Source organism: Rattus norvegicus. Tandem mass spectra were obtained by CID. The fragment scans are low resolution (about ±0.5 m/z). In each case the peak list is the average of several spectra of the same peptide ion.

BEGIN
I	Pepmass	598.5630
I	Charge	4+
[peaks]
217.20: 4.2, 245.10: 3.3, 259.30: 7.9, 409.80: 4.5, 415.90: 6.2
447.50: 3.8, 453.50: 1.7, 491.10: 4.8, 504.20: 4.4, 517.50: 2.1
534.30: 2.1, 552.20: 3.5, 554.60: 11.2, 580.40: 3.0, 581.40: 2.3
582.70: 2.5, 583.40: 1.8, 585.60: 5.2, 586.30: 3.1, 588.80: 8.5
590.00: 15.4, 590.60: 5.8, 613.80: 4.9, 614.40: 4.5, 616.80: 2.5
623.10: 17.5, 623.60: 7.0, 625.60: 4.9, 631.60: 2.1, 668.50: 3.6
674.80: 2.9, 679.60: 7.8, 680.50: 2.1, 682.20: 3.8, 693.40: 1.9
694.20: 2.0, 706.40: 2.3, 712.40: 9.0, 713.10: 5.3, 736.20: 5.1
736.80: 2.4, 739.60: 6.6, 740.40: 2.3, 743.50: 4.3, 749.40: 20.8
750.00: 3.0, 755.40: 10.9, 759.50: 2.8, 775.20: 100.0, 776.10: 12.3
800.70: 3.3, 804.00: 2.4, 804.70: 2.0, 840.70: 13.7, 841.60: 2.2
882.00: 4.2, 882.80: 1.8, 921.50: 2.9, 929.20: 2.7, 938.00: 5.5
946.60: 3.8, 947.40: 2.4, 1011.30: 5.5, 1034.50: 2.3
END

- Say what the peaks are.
  554.60 y9++, 588.80 y14+++, 623.10 y10++, 679.60 y11++, 712.40 y17+++, 750.00 b12++, 755.40 y18+++, 775.20 b6-NH3, 776.10 b6-NH3 iso1, 882.00 y14++, 921.50 b7, 946.60 y15++, 1034.50 b8

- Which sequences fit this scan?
  KEIEEYELLHTLNFDSVRR, 99%

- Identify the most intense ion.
  Peak at m/z 775.20, assigned b6-NH3: the first 6 residues (KEIEEY), charge 1+ after loss of ammonia.

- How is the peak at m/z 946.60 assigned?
  The signal at m/z 946.60 is annotated y15++: the last 15 residues (EYELLHTLNFDSVRR), charge 2+.

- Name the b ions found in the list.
  b7, b8 and b12.

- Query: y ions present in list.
  y9, y10, y11, y14, y15, y17 and y18.